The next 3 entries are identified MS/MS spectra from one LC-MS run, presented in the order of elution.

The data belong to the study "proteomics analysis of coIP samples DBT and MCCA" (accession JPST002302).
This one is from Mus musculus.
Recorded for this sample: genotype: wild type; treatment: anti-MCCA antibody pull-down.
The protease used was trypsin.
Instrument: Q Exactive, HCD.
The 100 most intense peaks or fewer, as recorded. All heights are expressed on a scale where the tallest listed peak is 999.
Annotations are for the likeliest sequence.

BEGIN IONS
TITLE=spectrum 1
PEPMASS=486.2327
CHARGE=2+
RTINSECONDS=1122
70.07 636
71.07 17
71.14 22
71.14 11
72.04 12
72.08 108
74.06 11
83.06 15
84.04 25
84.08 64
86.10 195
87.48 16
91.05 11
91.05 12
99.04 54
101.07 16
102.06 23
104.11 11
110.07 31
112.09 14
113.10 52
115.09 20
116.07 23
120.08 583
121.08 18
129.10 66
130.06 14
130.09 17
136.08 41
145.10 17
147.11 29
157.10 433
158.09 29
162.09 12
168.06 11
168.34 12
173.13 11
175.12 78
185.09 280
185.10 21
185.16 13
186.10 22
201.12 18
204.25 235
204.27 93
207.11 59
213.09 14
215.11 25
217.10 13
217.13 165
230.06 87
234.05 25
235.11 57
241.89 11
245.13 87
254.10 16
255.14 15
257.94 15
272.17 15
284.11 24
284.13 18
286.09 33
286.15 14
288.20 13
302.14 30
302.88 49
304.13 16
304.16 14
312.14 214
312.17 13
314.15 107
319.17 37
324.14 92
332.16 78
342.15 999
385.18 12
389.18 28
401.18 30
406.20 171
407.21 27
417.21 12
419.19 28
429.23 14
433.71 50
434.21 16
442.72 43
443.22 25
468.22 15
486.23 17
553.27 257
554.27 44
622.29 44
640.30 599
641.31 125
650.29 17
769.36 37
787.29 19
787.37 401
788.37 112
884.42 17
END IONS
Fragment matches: 175.12: y1, 319.17: y3, 406.20: y4, 553.27: y5, 640.30: y6, 787.37: y7, 884.42: y8, 442.72: y8++, 185.09: b2, 332.16: b3, 419.19: b4, 158.09: y1-NH3, 215.11: y2-NH3, 302.14: y3-NH3, 389.18: y4-NH3, 622.29: y6-H2O, 769.36: y7-H2O, 385.18: y7-H2O++, 433.71: y8-H2O++, 314.15: b3-H2O, 401.18: b4-H2O, 157.10: a2, 304.16: a3, 486.23: parent++, 207.11: internal FS-CO, 217.10: internal FS-H2O, 217.13: internal PF-CO, 235.11: internal FS, 245.13: internal PF, 70.07: imm. P, 112.09: imm. R-NH3, 120.08: imm. F, 71.07: imm. P isotope, 121.08: imm. F isotope, 186.10: b2 isotope, 407.21: y4 isotope, 434.21: y8-H2O++ isotope, 443.22: y8++ isotope, 554.27: y5 isotope, 641.31: y6 isotope, 788.37: y7 isotope
Ranking:
* SPFSFSSGR, probability 99%

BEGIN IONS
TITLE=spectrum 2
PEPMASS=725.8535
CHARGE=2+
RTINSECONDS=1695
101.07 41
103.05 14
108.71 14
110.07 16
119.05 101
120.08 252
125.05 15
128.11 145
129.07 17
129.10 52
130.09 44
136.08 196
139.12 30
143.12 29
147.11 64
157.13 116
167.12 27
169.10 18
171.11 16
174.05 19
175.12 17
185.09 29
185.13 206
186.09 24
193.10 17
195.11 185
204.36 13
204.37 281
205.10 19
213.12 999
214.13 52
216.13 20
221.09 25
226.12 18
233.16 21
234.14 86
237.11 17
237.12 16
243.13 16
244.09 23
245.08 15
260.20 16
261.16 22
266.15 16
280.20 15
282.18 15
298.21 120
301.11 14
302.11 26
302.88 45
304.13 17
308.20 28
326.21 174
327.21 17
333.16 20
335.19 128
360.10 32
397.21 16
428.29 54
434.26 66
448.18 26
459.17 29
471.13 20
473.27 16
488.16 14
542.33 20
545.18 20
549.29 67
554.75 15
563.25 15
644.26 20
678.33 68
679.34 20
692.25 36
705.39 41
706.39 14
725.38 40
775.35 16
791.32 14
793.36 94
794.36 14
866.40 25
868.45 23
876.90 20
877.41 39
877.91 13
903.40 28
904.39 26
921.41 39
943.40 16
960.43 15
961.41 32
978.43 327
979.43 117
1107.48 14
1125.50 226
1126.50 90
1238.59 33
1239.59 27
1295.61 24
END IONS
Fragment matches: 147.11: y1, 234.14: y2, 335.19: y3, 434.26: y4, 549.29: y5, 678.33: y6, 793.36: y7, 921.41: y8, 978.43: y9, 1125.50: y10, 563.25: y10++, 1238.59: y11, 1295.61: y12, 213.12: b2, 326.21: b3, 473.27: b4, 129.10: y1-H2O, 130.09: y1-NH3, 216.13: y2-H2O, 775.35: y7-H2O, 903.40: y8-H2O, 904.39: y8-NH3, 961.41: y9-NH3, 1107.48: y10-H2O, 195.11: b2-H2O, 308.20: b3-H2O, 128.11: a1, 185.13: a2, 298.21: a3, 143.12: internal GI-CO, 171.11: internal GI, 186.09: internal GQ, 205.10: internal FG, 233.16: internal IF-CO, 244.09: internal QD, 245.08: internal DE, 261.16: internal IF, 301.11: internal GQD, 333.16: internal FGQ, 360.10: internal DED, 448.18: internal FGQD, 459.17: internal DEDV, 488.16: internal QDED, 101.07: imm. Q, 120.08: imm. F, 214.13: b2 isotope, 327.21: b3 isotope, 679.34: y6 isotope, 794.36: y7 isotope, 979.43: y9 isotope, 1126.50: y10 isotope, 1239.59: y11 isotope
Ranking:
* [+42.0106]-IGIFGQDEDVTSK, probability 85%

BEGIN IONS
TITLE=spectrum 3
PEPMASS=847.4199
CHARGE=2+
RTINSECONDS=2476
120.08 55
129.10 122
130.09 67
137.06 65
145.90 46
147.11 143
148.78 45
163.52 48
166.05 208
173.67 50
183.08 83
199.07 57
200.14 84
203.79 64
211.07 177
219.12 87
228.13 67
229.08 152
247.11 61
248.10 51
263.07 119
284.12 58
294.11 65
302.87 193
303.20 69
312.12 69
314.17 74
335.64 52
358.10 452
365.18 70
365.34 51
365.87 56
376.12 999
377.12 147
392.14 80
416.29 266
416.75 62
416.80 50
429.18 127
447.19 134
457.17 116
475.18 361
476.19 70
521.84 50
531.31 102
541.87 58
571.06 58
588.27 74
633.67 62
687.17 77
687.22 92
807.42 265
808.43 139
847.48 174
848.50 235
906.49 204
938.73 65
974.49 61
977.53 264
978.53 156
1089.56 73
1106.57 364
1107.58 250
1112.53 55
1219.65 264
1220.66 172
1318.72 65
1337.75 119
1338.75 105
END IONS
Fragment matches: 147.11: y1, 303.20: y3, 416.29: y4, 531.31: y5, 807.42: y7, 906.49: y8, 977.53: y9, 1106.57: y10, 1219.65: y11, 1318.72: y12, 229.08: b2, 376.12: b3, 475.18: b4, 588.27: b5, 129.10: y1-H2O, 130.09: y1-NH3, 211.07: b2-H2O, 312.12: b3-CH4SO, 358.10: b3-H2O, 457.17: b4-H2O, 447.19: a4, 219.12: internal M[+15.9949]V-CO, 247.11: internal M[+15.9949]V, 263.07: internal DM[+15.9949], 314.17: internal IEA, 392.14: internal FED, 120.08: imm. F, 377.12: b3 isotope, 476.19: b4 isotope, 808.43: y7 isotope, 978.53: y9 isotope, 1107.58: y10 isotope, 1220.66: y11 isotope
Ranking:
* [+42.0106]-ADM[+15.9949]VIEAVFEDLGVK, probability 85%